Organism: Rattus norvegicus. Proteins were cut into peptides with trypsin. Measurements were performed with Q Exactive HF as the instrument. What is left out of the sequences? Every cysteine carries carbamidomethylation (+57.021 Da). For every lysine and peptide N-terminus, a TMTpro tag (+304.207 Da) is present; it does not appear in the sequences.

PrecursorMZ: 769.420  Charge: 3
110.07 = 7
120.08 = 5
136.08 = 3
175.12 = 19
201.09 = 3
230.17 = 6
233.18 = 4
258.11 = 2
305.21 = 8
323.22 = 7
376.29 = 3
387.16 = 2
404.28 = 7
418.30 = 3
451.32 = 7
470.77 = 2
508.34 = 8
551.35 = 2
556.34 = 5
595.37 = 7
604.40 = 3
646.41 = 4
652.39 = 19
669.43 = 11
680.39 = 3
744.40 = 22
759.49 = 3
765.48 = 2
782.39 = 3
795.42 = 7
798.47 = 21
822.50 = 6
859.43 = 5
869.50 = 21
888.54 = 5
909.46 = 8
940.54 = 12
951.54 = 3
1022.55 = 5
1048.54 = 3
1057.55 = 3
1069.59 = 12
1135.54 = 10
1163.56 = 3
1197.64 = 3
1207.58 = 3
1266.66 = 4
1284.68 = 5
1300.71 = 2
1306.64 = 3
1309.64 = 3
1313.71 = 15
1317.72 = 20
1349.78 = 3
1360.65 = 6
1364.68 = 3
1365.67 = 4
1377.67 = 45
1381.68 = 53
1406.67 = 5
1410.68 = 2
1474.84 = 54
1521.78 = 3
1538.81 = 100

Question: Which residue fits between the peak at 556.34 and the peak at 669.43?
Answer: The gap amounts to 113.09; the matching residue is leucine or isoleucine (L/I) at residue mass 113.08.

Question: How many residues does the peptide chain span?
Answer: A total of 18 residues.

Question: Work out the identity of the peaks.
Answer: 258.11 = int AEG, 305.21 = whole tag, 451.32 = y1, 508.34 = y2, 556.34 = b3, 595.37 = y3, 652.39 = y4, 669.43 = b4, 765.48 = y5, 798.47 = b5, 822.50 = y6, 869.50 = b6, 940.54 = b7, 951.54 = y7, 1069.59 = b8, 1197.64 = b9, 1266.66 = b10-H2O, 1284.68 = b10

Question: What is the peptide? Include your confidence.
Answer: {"PPGLEAAEQSAEGLGSGK": "99%"}

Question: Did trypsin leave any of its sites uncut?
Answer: Zero.